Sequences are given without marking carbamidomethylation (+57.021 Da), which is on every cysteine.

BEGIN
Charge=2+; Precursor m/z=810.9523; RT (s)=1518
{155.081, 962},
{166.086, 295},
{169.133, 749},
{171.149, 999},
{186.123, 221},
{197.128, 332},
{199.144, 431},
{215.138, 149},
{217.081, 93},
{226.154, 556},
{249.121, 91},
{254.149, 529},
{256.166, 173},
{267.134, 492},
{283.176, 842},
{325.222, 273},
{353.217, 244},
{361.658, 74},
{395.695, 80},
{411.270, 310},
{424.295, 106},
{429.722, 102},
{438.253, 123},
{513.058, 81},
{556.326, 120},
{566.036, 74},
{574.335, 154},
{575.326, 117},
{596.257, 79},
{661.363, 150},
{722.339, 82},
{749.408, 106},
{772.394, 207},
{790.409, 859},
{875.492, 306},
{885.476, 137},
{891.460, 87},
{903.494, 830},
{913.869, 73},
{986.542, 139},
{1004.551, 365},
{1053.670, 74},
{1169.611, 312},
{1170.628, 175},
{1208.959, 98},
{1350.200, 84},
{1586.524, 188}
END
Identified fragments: 166.086 -> y1 +F, 267.134 -> y2 +T, 1169.611 -> y10, 199.144 -> b2 +VV, 256.166 -> b3 +G, 353.217 -> b4 +P, 249.121 -> y2-H2O, 171.149 -> a2, 325.222 -> a4, 254.149 -> internal VGP, 283.176 -> internal PGK, 411.270 -> internal PGKK, 574.335 -> internal PGKKY, 661.363 -> internal PGKKYS
Suggested sequence: VVGPVPGKKYSEITF, probability 90%
Elemental formula: C77H121N17O21
Calculated mass: 1619.8923 Da
Explained intensity: 40%
Cleavages seen: 6 of 14
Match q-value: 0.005
Measured neutral mass: 1619.890 Da

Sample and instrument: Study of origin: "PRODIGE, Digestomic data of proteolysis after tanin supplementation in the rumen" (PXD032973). The sample was prepared from Medicago x varia. Peptides from in vitro digestion extracted as in published meat-digestion protocol; identification by high-resolution LC-MS/MS (LTQ Orbitrap Velos, Q Exactive HF), label-free quantitation of peptidomic and proteomic data. The peptides were analyzed without enzymatic digestion.